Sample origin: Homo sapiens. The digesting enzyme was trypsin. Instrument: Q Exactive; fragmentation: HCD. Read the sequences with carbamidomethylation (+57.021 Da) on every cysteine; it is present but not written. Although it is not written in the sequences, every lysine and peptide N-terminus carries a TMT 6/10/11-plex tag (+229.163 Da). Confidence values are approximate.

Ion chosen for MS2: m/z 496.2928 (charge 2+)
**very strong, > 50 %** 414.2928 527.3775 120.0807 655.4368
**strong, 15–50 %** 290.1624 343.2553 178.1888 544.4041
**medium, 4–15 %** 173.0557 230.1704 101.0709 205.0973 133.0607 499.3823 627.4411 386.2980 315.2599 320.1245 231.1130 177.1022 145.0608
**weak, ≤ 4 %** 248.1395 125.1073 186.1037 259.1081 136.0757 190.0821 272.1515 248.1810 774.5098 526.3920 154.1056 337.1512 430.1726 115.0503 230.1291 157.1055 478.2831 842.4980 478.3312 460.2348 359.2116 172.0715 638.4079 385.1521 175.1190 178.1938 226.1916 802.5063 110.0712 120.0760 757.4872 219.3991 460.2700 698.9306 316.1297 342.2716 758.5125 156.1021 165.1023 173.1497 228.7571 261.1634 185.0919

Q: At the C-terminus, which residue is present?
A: The residue is asparagine (N).

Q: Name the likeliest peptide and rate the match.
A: {"LAIQFGN": 0.98}

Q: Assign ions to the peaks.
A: 133.0607 (y1); 190.0821 (y2); 337.1512 (y3); 343.2553 (b1); 414.2928 (b2); 527.3775 (b3); 655.4368 (b4); 802.5063 (b5); 115.0503 (y1-H2O); 172.0715 (y2-H2O); 173.0557 (y2-NH3); 320.1245 (y3-NH3); 638.4079 (b4-NH3); 842.4980 (b6-NH3); 315.2599 (a1); 386.2980 (a2); 499.3823 (a3); 627.4411 (a4); 774.5098 (a5); 177.1022 (int(FG-CO)); 205.0973 (int(FG)); 101.0709 (immonium Q); 120.0807 (immonium F); 230.1704 (tag ion)

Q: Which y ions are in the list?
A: y1, y2 and y3.

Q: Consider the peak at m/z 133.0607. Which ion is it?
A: The m/z 133.0607 peak is y1, meaning the last residue (N), charge 1+.

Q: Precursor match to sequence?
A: The theoretical m/z is 496.2923, which gives an error of +0.9 ppm.

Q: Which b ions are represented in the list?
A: b1, b2, b3, b4 and b5.